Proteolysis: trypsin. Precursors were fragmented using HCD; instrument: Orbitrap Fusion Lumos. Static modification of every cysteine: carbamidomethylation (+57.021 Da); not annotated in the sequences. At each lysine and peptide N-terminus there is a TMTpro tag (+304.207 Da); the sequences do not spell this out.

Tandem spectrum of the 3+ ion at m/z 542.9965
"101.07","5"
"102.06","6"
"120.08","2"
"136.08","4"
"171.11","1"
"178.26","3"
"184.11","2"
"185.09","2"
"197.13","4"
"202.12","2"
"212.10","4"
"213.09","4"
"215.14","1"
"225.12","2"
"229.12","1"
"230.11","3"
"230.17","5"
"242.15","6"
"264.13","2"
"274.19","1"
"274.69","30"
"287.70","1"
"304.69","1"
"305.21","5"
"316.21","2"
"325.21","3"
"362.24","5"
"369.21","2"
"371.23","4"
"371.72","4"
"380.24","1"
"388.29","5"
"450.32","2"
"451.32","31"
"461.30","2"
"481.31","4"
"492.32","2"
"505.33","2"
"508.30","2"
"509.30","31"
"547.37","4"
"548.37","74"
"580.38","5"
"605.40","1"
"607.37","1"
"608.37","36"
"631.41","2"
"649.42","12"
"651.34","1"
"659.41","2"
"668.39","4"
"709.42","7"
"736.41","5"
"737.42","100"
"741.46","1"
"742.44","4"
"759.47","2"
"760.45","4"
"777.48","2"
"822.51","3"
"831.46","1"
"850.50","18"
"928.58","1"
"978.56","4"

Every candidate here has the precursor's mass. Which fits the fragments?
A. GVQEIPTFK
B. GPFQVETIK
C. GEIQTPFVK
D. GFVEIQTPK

Result: D, GFVEIQTPK.

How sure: confident
Peak annotations: 101.07 [imm(Q)], 102.06 [imm(E)], 120.08 [imm(F)], 202.12 [int(QT-CO)], 212.10 [int(QT-H2O)], 229.12 [int(VE)], 230.11 [int(QT)], 242.15 [int(IQ)], 274.69 [y2++], 305.21 [intact tag], 316.21 [y3-H2O++], 325.21 [y3++], 362.24 [b1+], 380.24 [y4-H2O++], 451.32 [y1+], 481.31 [a2+], 509.30 [b2+], 548.37 [y2+], 580.38 [a3+], 608.37 [b3+], 631.41 [y3-H2O+], 649.42 [y3+], 709.42 [a4+], 737.42 [b4+], 759.47 [y4-H2O+], 760.45 [y4-NH3+], 777.48 [y4+], 822.51 [a5+], 850.50 [b5+], 978.56 [b6+]